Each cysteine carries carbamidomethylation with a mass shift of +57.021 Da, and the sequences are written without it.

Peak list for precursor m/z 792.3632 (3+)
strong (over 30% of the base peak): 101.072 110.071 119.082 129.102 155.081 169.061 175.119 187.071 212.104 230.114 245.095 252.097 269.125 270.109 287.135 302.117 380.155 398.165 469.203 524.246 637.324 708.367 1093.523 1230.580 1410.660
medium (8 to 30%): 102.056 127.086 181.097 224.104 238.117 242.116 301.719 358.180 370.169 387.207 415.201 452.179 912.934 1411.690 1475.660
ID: EGTQAGPM[Oxidation]LPM[Oxidation]HGEQAALGYER, probability 0.90
PTMs: oxidation on M8 and oxidation on M11; Calculated mass: 2374.0682 Da; Mass error: -0.2 ppm; Matched intensity: 64%; Cleavages seen: 7 of 21; Protein: Conserved hypothetical membrane associated protein (H16_B0191, Q0K4T2); Residues: 60-81; Organism: Cupriavidus necator
Interpreted peaks: 101.07 -> Imm-Q | 398.17 -> b4-H2O | 175.12 -> y1 | 230.11 -> internal-TQ | 169.06 -> b2-H2O | 287.14 -> y2-NH3 | 245.10 -> internal-PM[Oxidation] | 1093.52 -> y10 | 187.07 -> b2 | 524.25 -> y4 | 110.07 -> Imm-H | 469.20 -> b5-H2O | 270.11 -> b3-H2O | 302.12 -> internal-GPM[Oxidation] | 212.10 -> internal-TQ-H2O | 637.32 -> y5 | 155.08 -> internal-GP | 708.37 -> y6 | 1230.58 -> y11 | 415.20 -> internal-GPM[Oxidation]L | 102.06 -> a1 | 127.09 -> internal-GP-CO | 358.18 -> internal-PM[Oxidation]L

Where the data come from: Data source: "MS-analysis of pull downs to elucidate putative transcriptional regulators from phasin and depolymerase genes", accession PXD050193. The sample is from Cupriavidus necator H16. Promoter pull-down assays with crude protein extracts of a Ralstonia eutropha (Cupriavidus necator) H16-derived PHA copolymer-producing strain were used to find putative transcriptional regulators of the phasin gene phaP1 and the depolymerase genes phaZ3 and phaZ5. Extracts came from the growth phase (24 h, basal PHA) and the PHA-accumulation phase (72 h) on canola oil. Recorded for this sample: strain: Re2058/pCB113 (derived from H16); material: promoter pull-down eluate from crude protein extract; medium: mineral salts medium with canola oil and urea; treatment: promoter DNA pull-down. Protein cleavage by trypsin. Instrument = Q Exactive HF. Fragments with a clear isotope pattern were recalculated as singly charged ions.